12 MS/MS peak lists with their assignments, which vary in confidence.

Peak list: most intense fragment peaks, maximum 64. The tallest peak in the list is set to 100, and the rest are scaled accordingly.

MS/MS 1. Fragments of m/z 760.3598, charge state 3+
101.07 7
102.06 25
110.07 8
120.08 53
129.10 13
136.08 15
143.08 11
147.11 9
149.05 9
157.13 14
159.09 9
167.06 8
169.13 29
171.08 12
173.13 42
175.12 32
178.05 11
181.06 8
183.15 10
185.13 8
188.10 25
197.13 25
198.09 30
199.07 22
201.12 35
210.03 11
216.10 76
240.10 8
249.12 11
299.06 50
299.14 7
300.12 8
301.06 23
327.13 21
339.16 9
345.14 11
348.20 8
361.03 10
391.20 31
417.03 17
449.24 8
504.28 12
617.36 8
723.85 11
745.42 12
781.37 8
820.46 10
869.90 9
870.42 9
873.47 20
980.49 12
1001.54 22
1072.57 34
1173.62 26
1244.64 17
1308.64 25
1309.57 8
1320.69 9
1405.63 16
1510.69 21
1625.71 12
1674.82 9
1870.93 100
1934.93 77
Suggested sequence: NTEPVLDSDGSYFM[+57.0215]YSKLR
Certainty: doubtful
Other candidates: NTEPVLDSDGSYFMYSK[+57.0215]LR, doubtful
Annotation for the leading candidate:
101.07 7 ?
102.06 25 E immonium
110.07 8 ?
120.08 53 F immonium
129.10 13 ?
136.08 15 Y immonium
143.08 11 ?
147.11 9 ?
149.05 9 ?
157.13 14 ?
159.09 9 ?
167.06 8 ?
169.13 29 ?
171.08 12 ?
173.13 42 ?
175.12 32 y(1)
178.05 11 ?
181.06 8 ?
183.15 10 ?
185.13 8 ?
188.10 25 a(2)
197.13 25 ?
198.09 30 b(2)-H2O
199.07 22 b(2)-NH3
201.12 35 ?
210.03 11 ?
216.10 76 b(2)
240.10 8 ?
249.12 11 ?
299.06 50 ?
299.14 7 ?
300.12 8 ?
301.06 23 ?
327.13 21 b(3)-H2O
339.16 9 ?
345.14 11 b(3)
348.20 8 ?
361.03 10 ?
391.20 31 ?
417.03 17 ?
449.24 8 ?
504.28 12 ?
617.36 8 ?
723.85 11 ?
745.42 12 ?
781.37 8 ?
820.46 10 ?
869.90 9 y(14)++
870.42 9 ?
873.47 20 ?
980.49 12 ?
1001.54 22 y(7)
1072.57 34 ?
1173.62 26 ?
1244.64 17 ?
1308.64 25 y(10)
1309.57 8 ?
1320.69 9 ?
1405.63 16 ?
1510.69 21 y(12)
1625.71 12 y(13)
1674.82 9 ?
1870.93 100 ?
1934.93 77 y(16)

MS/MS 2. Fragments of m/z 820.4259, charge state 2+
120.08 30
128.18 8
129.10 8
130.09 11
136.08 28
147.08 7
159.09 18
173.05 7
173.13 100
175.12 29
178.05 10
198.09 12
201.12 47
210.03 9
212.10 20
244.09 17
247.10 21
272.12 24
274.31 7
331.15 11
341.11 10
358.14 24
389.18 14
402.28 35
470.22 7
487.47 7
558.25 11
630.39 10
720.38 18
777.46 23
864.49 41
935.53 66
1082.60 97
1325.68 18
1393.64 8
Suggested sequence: SLNNQ[+0.9840]FASFIDKVR
Certainty: tentative
Other candidates: SLNN[+0.9840]QFASFIDKVR, tentative
Annotation for the leading candidate:
120.08 30 F immonium
128.18 8 ?
129.10 8 ?
130.09 11 ?
136.08 28 ?
147.08 7 ?
159.09 18 ?
173.05 7 ?
173.13 100 a(2)
175.12 29 y(1)
178.05 10 ?
198.09 12 ?
201.12 47 b(2)
210.03 9 ?
212.10 20 ?
244.09 17 internal NQ[+0.9840]
247.10 21 ?
272.12 24 ?
274.31 7 ?
331.15 11 ?
341.11 10 ?
358.14 24 internal NNQ[+0.9840]
389.18 14 ?
402.28 35 y(3)
470.22 7 ?
487.47 7 ?
558.25 11 b(5)
630.39 10 y(5)
720.38 18 y(12)++
777.46 23 y(6)
864.49 41 y(7)
935.53 66 y(8)
1082.60 97 y(9)
1325.68 18 y(11)
1393.64 8 ?

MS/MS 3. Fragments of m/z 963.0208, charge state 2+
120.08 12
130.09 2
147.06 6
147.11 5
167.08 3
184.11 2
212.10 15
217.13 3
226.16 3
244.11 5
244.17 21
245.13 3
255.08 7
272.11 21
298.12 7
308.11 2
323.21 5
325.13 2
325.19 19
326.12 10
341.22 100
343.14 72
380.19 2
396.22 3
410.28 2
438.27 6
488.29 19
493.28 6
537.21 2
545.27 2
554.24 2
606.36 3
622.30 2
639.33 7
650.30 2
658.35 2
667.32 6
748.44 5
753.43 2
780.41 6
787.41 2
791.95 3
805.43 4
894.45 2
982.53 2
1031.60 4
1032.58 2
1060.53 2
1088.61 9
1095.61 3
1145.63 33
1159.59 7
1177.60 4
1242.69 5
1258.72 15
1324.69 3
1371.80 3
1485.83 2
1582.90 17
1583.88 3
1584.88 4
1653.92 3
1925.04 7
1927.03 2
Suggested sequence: C[+71.0371]PAPNLLGGPSVFIFPPK
Certainty: leaning
Annotation:
120.08 12 F immonium
130.09 2 y(1)-NH3
147.06 6 a(1)
147.11 5 y(1)
167.08 3 ?
184.11 2 internal PN-CO
212.10 15 internal PN
217.13 3 internal FP-CO
226.16 3 y(2)-H2O
244.11 5 a(2)
244.17 21 y(2)
245.13 3 internal FP
255.08 7 ?
272.11 21 b(2)
298.12 7 ?
308.11 2 ?
323.21 5 y(3)-H2O
325.13 2 b(3)-H2O
325.19 19 internal PNL
326.12 10 ?
341.22 100 y(3)
343.14 72 b(3)
380.19 2 internal PAPN
396.22 3 internal APNL
410.28 2 ?
438.27 6 internal PNLL
488.29 19 y(4)
493.28 6 internal PAPNL
537.21 2 b(5)-NH3
545.27 2 ?
554.24 2 b(5)
606.36 3 internal PAPNLL
622.30 2 ?
639.33 7 a(6)
650.30 2 b(6)-NH3
658.35 2 ?
667.32 6 b(6)
748.44 5 y(6)
753.43 2 ?
780.41 6 b(7)
787.41 2 ?
791.95 3 y(15)++
805.43 4 ?
894.45 2 b(9)
982.53 2 ?
1031.60 4 y(9)
1032.58 2 ?
1060.53 2 b(11)-H2O
1088.61 9 y(10)
1095.61 3 ?
1145.63 33 y(11)
1159.59 7 b(12)-H2O
1177.60 4 b(12)
1242.69 5 ?
1258.72 15 y(12)
1324.69 3 ?
1371.80 3 y(13)
1485.83 2 y(14)
1582.90 17 y(15)
1583.88 3 ?
1584.88 4 ?
1653.92 3 ?
1925.04 7 p
1927.03 2 ?

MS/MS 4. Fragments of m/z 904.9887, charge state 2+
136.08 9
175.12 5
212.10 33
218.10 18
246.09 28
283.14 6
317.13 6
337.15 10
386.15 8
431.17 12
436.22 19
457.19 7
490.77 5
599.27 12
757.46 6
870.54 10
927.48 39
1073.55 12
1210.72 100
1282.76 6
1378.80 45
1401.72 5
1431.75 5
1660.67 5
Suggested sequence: AC[+71.0371]ANPAPGSVILLENLR
Certainty: tentative
Annotation:
136.08 9 ?
175.12 5 y(1)
212.10 33 internal NP
218.10 18 a(2)
246.09 28 b(2)
283.14 6 internal ANP
317.13 6 b(3)
337.15 10 ?
386.15 8 ?
431.17 12 b(4)
436.22 19 ?
457.19 7 internal C[+71.0371]ANP
490.77 5 ?
599.27 12 b(6)
757.46 6 y(6)
870.54 10 y(7)
927.48 39 ?
1073.55 12 ?
1210.72 100 y(11)
1282.76 6 ?
1378.80 45 y(13)
1401.72 5 ?
1431.75 5 ?
1660.67 5 ?

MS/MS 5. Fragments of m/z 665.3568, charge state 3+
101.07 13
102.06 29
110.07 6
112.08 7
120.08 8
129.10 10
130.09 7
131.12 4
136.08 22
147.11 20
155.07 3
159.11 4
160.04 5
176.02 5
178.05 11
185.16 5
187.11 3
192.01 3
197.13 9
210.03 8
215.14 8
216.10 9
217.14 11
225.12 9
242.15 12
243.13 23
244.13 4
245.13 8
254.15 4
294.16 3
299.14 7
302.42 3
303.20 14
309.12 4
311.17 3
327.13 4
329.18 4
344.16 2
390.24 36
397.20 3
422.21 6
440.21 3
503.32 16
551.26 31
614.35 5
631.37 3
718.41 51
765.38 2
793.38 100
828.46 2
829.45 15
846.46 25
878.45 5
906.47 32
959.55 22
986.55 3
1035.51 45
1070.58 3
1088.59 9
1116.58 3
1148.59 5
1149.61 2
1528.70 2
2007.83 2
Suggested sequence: HGVQELEIELQSQLSK[+27.9949]K
Certainty: fairly confident
Mods: formylation on K16; Precursor error: +0.3 ppm
Annotation:
101.07 13 Q immonium
102.06 29 E immonium
110.07 6 H immonium
112.08 7 ?
120.08 8 ?
129.10 10 y(1)-H2O
130.09 7 y(1)-NH3
131.12 4 ?
136.08 22 ?
147.11 20 y(1)
155.07 3 ?
159.11 4 ?
160.04 5 ?
176.02 5 ?
178.05 11 ?
185.16 5 ?
187.11 3 y(3)-NH3++
192.01 3 ?
197.13 9 ?
210.03 8 ?
215.14 8 internal EL-CO
216.10 9 internal QS
217.14 11 ?
225.12 9 internal EL-H2O
242.15 12 internal LQ
243.13 23 internal EL
244.13 4 internal SK[+27.9949]
245.13 8 ?
254.15 4 ?
294.16 3 b(3)
299.14 7 ?
302.42 3 ?
303.20 14 y(2)
309.12 4 ?
311.17 3 internal LQS-H2O
327.13 4 ?
329.18 4 internal LQS
344.16 2 internal QSQ
390.24 36 y(3)
397.20 3 b(7)++
422.21 6 b(4)
440.21 3 ?
503.32 16 y(4)
551.26 31 b(5)
614.35 5 y(5)-NH3
631.37 3 y(5)
718.41 51 y(6)
765.38 2 ?
793.38 100 b(7)
828.46 2 y(7)-H2O
829.45 15 y(7)-NH3
846.46 25 y(7)
878.45 5 ?
906.47 32 b(8)
959.55 22 y(8)
986.55 3 ?
1035.51 45 b(9)
1070.58 3 y(9)-H2O
1088.59 9 y(9)
1116.58 3 ?
1148.59 5 b(10)
1149.61 2 ?
1528.70 2 ?
2007.83 2 ?

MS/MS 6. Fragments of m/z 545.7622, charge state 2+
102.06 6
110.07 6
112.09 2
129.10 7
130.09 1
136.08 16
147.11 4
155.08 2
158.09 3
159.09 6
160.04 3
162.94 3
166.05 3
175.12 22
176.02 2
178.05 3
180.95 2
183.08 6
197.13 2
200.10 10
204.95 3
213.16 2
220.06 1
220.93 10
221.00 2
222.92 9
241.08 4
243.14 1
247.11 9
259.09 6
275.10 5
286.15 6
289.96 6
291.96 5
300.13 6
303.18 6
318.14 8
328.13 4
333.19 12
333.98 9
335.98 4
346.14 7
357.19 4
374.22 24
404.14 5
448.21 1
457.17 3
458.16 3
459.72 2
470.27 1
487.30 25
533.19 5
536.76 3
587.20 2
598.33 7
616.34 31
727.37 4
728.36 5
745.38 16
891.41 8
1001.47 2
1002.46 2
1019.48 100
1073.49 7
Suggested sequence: AQ[-17.0265]YEEIAQR
Certainty: tentative
Annotation:
102.06 6 E immonium
110.07 6 ?
112.09 2 R-NH3 immonium
129.10 7 ?
130.09 1 ?
136.08 16 Y immonium
147.11 4 ?
155.08 2 a(2)
158.09 3 y(1)-NH3
159.09 6 ?
160.04 3 ?
162.94 3 ?
166.05 3 b(2)-NH3
175.12 22 y(1)
176.02 2 ?
178.05 3 ?
180.95 2 ?
183.08 6 b(2)
197.13 2 ?
200.10 10 internal AQ
204.95 3 ?
213.16 2 ?
220.06 1 ?
220.93 10 ?
221.00 2 ?
222.92 9 ?
241.08 4 internal EE-H2O
243.14 1 internal EI
247.11 9 internal Q[-17.0265]Y-CO
259.09 6 internal EE
275.10 5 internal Q[-17.0265]Y
286.15 6 y(2)-NH3
289.96 6 ?
291.96 5 ?
300.13 6 ?
303.18 6 y(2)
318.14 8 a(3)
328.13 4 b(3)-H2O
333.19 12 ?
333.98 9 ?
335.98 4 ?
346.14 7 b(3)
357.19 4 y(3)-NH3
374.22 24 y(3)
404.14 5 internal Q[-17.0265]YE
448.21 1 ?
457.17 3 b(4)-H2O
458.16 3 b(4)-NH3
459.72 2 ?
470.27 1 y(4)-NH3
487.30 25 y(4)
533.19 5 internal Q[-17.0265]YEE
536.76 3 p-H2O++
587.20 2 b(5)-NH3
598.33 7 y(5)-H2O
616.34 31 y(5)
727.37 4 y(6)-H2O
728.36 5 y(6)-NH3
745.38 16 y(6)
891.41 8 y(7)-NH3
1001.47 2 y(8)-H2O
1002.46 2 y(8)-NH3
1019.48 100 y(8)
1073.49 7 ?

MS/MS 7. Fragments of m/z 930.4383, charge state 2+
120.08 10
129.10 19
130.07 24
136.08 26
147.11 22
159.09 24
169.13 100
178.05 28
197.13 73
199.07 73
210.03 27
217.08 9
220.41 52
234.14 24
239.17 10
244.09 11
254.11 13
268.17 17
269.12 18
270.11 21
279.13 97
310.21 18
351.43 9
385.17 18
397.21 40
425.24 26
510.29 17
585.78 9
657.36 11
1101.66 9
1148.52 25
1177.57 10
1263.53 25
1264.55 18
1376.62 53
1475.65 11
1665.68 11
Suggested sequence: DTAPVLDS[-18.0106]DGSYFIYSK
Certainty: doubtful
Other candidates: DTAPVLDSDGS[-18.0106]YFIYSK, doubtful; DTAPVLDSD[-18.0106]GSYFIYSK, doubtful
Annotation for the leading candidate:
120.08 10 F immonium
129.10 19 y(1)-H2O
130.07 24 ?
136.08 26 Y immonium
147.11 22 y(1)
159.09 24 ?
169.13 100 ?
178.05 28 ?
197.13 73 ?
199.07 73 b(2)-H2O
210.03 27 ?
217.08 9 b(2)
220.41 52 ?
234.14 24 y(2)
239.17 10 ?
244.09 11 ?
254.11 13 ?
268.17 17 internal APV
269.12 18 ?
270.11 21 b(3)-H2O
279.13 97 ?
310.21 18 internal PVL
351.43 9 ?
385.17 18 b(4)
397.21 40 y(3)
425.24 26 internal PVLD
510.29 17 y(4)
585.78 9 ?
657.36 11 y(5)
1101.66 9 ?
1148.52 25 y(10)
1177.57 10 ?
1263.53 25 y(11)
1264.55 18 ?
1376.62 53 y(12)
1475.65 11 ?
1665.68 11 ?

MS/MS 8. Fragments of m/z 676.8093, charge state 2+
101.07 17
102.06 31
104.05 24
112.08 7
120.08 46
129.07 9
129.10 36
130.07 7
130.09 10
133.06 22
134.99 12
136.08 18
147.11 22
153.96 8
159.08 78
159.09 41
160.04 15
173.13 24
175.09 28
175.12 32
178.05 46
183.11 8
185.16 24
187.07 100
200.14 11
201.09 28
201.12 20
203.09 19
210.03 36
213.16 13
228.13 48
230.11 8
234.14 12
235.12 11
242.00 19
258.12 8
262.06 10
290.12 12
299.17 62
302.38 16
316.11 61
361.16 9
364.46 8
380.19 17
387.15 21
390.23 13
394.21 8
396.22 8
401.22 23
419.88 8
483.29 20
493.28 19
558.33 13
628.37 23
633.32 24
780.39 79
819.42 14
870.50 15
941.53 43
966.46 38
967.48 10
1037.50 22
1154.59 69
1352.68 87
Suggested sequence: DAEAWFNEK[+27.9949]SK
Certainty: fairly confident
Mods: formylation on K9; Precursor error: -0.3 ppm
Annotation:
101.07 17 ?
102.06 31 E immonium
104.05 24 ?
112.08 7 ?
120.08 46 F immonium
129.07 9 ?
129.10 36 y(1)-H2O
130.07 7 ?
130.09 10 y(1)-NH3
133.06 22 ?
134.99 12 ?
136.08 18 ?
147.11 22 y(1)
153.96 8 ?
159.08 78 a(2)
159.09 41 W immonium
160.04 15 ?
173.13 24 ?
175.09 28 ?
175.12 32 ?
178.05 46 ?
183.11 8 ?
185.16 24 ?
187.07 100 b(2)
200.14 11 ?
201.09 28 ?
201.12 20 ?
203.09 19 ?
210.03 36 ?
213.16 13 ?
228.13 48 ?
230.11 8 ?
234.14 12 y(2)
235.12 11 ?
242.00 19 ?
258.12 8 ?
262.06 10 ?
290.12 12 ?
299.17 62 ?
302.38 16 ?
316.11 61 b(3)
361.16 9 ?
364.46 8 ?
380.19 17 ?
387.15 21 b(4)
390.23 13 y(3)
394.21 8 ?
396.22 8 ?
401.22 23 ?
419.88 8 ?
483.29 20 ?
493.28 19 ?
558.33 13 ?
628.37 23 ?
633.32 24 y(5)
780.39 79 y(6)
819.42 14 ?
870.50 15 ?
941.53 43 ?
966.46 38 y(7)
967.48 10 ?
1037.50 22 y(8)
1154.59 69 ?
1352.68 87 ?

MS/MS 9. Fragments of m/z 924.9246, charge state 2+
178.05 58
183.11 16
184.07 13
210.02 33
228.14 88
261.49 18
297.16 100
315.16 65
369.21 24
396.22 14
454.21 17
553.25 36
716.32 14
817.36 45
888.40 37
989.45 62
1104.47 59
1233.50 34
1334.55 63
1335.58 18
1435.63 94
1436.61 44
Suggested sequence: LNSLTSEDSAVYYC[+57.0215]AR
Certainty: fairly confident
Mods: carbamidomethylation on C14; Precursor error: -0.7 ppm
Annotation:
178.05 58 ?
183.11 16 ?
184.07 13 ?
210.02 33 ?
228.14 88 b(2)
261.49 18 ?
297.16 100 b(3)-H2O
315.16 65 b(3)
369.21 24 ?
396.22 14 ?
454.21 17 ?
553.25 36 ?
716.32 14 ?
817.36 45 ?
888.40 37 ?
989.45 62 y(8)
1104.47 59 y(9)
1233.50 34 y(10)
1334.55 63 ?
1335.58 18 ?
1435.63 94 ?
1436.61 44 ?

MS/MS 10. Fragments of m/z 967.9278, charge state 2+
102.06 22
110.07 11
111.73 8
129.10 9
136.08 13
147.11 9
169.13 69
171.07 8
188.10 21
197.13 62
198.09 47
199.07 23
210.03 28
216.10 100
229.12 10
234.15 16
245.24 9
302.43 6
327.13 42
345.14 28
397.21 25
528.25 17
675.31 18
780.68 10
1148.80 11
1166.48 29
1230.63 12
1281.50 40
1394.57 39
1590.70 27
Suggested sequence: NTEPVLDS[-18.0106]DGSYFMYSK
Certainty: doubtful
Other candidates: NTEPVLDSD[-18.0106]GSYFMYSK, doubtful; NTEPVLDSDGS[-18.0106]YFMYSK, doubtful
Annotation for the leading candidate:
102.06 22 E immonium
110.07 11 ?
111.73 8 ?
129.10 9 y(1)-H2O
136.08 13 Y immonium
147.11 9 y(1)
169.13 69 internal PV-CO
171.07 8 ?
188.10 21 a(2)
197.13 62 internal PV
198.09 47 b(2)-H2O
199.07 23 b(2)-NH3
210.03 28 ?
216.10 100 b(2)
229.12 10 internal LD
234.15 16 y(2)
245.24 9 ?
302.43 6 ?
327.13 42 b(3)-H2O
345.14 28 b(3)
397.21 25 y(3)
528.25 17 y(4)
675.31 18 y(5)
780.68 10 ?
1148.80 11 ?
1166.48 29 y(10)
1230.63 12 ?
1281.50 40 y(11)
1394.57 39 ?
1590.70 27 y(14)

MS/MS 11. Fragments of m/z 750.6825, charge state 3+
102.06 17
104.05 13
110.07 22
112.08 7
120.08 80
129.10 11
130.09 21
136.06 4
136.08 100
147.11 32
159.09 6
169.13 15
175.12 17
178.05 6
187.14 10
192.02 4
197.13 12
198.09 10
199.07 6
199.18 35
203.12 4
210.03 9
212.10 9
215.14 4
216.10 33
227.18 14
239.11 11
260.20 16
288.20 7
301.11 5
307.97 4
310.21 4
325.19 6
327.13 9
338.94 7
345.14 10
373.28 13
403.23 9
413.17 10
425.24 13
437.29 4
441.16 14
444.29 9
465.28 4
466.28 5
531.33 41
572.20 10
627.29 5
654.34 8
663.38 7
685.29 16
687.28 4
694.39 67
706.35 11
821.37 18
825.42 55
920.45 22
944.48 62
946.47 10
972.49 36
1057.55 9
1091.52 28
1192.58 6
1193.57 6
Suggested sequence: NTEPVLDSDGSYFMYSK[+27.9949]LR
Certainty: fairly confident
Mods: formylation on K17; Precursor error: -2.4 ppm
Annotation:
102.06 17 E immonium
104.05 13 M immonium
110.07 22 ?
112.08 7 ?
120.08 80 F immonium
129.10 11 ?
130.09 21 ?
136.06 4 ?
136.08 100 Y immonium
147.11 32 ?
159.09 6 ?
169.13 15 internal PV-CO
175.12 17 y(1)
178.05 6 ?
187.14 10 ?
192.02 4 ?
197.13 12 internal PV
198.09 10 b(2)-H2O
199.07 6 b(2)-NH3
199.18 35 ?
203.12 4 ?
210.03 9 ?
212.10 9 ?
215.14 4 ?
216.10 33 b(2)
227.18 14 ?
239.11 11 ?
260.20 16 ?
288.20 7 y(2)
301.11 5 ?
307.97 4 ?
310.21 4 ?
325.19 6 ?
327.13 9 b(3)-H2O
338.94 7 ?
345.14 10 b(3)
373.28 13 ?
403.23 9 ?
413.17 10 ?
425.24 13 internal PVLD
437.29 4 ?
441.16 14 ?
444.29 9 y(3)
465.28 4 ?
466.28 5 ?
531.33 41 y(4)
572.20 10 ?
627.29 5 ?
654.34 8 b(6)
663.38 7 ?
685.29 16 ?
687.28 4 ?
694.39 67 y(5)
706.35 11 ?
821.37 18 ?
825.42 55 y(6)
920.45 22 ?
944.48 62 ?
946.47 10 ?
972.49 36 y(7)
1057.55 9 ?
1091.52 28 ?
1192.58 6 ?
1193.57 6 ?

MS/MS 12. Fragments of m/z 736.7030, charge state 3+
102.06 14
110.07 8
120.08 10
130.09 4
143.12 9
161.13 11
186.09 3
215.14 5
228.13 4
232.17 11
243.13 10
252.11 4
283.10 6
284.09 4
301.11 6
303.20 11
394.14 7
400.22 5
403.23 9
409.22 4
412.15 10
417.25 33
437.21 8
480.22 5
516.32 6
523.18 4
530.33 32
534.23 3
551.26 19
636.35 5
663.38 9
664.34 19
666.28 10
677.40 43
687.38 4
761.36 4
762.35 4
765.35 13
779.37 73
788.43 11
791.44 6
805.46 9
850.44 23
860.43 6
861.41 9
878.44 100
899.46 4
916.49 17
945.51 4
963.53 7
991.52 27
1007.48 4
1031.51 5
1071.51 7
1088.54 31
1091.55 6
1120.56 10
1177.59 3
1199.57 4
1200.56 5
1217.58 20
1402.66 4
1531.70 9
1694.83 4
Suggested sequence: no confident match

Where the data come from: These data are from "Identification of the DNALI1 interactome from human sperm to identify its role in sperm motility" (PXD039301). Origin (species): Homo sapiens. The digest was prepared with trypsin. Measurements were performed with Orbitrap Fusion as the instrument. Peaks come from MaxQuant's processed lists, in which most multiply charged fragments are given as 1+.